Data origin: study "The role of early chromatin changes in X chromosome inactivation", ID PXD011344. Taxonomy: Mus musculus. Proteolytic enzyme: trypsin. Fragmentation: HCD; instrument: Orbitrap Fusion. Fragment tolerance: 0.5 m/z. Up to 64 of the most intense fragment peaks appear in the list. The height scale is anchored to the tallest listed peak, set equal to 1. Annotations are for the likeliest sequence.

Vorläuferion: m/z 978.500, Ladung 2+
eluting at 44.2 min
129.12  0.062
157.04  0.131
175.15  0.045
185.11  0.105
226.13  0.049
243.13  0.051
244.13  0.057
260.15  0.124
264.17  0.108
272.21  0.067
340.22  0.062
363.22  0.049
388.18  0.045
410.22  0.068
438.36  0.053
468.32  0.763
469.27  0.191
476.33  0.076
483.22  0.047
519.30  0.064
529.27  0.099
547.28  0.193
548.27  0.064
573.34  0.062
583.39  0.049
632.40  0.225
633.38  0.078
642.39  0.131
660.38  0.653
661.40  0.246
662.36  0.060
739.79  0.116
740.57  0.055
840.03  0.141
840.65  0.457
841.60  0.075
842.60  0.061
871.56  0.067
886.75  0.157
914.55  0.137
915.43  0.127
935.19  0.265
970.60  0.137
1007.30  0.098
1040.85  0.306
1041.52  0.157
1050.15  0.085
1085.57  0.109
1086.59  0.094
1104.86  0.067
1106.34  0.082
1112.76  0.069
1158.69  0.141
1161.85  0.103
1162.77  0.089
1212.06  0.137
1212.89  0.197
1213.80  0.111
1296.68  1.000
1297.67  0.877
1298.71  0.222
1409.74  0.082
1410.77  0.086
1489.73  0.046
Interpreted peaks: 175.15: y1 +R; 272.21: y2 +P; 468.32: y4 +PV; 583.39: y5 +D; 1085.57: y9; 1296.68: y11 +PN; 1409.74: y12 +I; 886.75: y15^2+ +PQH; 935.19: y16^2+ +P; 185.11: b2 +SP; 410.22: b4 +PQ; 547.28: b5 +H; 660.38: b6 +I; 871.56: b8 +PN; 264.17: b3-H2O; 529.27: b5-H2O; 642.39: b6-H2O; 519.30: a5; 632.40: a6; 157.04: a2 or y1-H2O; 469.27: y4 M+1; 548.27: b5 M+1; 661.40: b6 M+1; 1086.59: y9 M+1; 1297.67: y11 M+1; 1410.77: y12 M+1
Best match: SPPQHIPNPYLEDPVPR
Match probability: 99%
Elemental formula: C89H134N24O26
Theoretical neutral mass: 1954.9901 Da
Explained intensity: 59%
Source protein: Junctional cadherin 5-associated protein (Jcad, Q5DTX6)
Organism: Mus musculus
Precursor neutral mass: 1954.985 Da
Stretches of unproven order: P3-Q4, P7-N8, P9-E12, P14-V15